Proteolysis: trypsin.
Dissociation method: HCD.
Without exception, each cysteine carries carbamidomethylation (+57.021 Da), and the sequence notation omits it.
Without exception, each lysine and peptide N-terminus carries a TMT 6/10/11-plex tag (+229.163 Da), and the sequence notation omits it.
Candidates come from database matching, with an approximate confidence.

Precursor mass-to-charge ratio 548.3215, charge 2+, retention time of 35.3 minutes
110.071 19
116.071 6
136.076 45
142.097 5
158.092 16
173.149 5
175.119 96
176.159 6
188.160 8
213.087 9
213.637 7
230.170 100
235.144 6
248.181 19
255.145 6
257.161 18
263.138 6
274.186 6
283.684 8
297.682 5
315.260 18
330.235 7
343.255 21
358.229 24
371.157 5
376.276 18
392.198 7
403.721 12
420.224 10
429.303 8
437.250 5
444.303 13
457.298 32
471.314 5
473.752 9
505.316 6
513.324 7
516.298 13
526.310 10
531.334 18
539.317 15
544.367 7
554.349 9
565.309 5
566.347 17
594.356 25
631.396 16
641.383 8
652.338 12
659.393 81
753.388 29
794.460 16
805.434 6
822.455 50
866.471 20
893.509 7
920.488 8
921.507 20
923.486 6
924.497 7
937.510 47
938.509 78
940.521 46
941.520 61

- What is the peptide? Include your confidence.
  LTSQYVR
Confidence in the match: very strong, 99%

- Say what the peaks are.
  y1 = 175.119, y2 = 274.186, y3 = 437.250, y4 = 565.309, y5 = 652.338, y6 = 753.388, b1 = 343.255, b2 = 444.303, b3 = 531.334, b4 = 659.393, b5 = 822.455, y1-NH3 = 158.092, y2-NH3 = 257.161, y3-NH3 = 420.224, b3-H2O = 513.324, b4-H2O = 641.383, b5-NH3 = 805.434, a1 = 315.260, a4 = 631.396, a5 = 794.460, precursor-H2O 2+ = 539.317, internal-YV-CO = 235.144, internal-YV = 263.138, imm. Y = 136.076, whole tag = 230.170

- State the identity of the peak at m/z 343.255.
  Ion b1 is the peak at m/z 343.255: the first residue (L), charge 1+.

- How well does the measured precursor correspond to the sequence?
  The error is -0.2 ppm, given a calculated m/z of 548.3216.

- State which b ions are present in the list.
  b1, b2, b3, b4 and b5.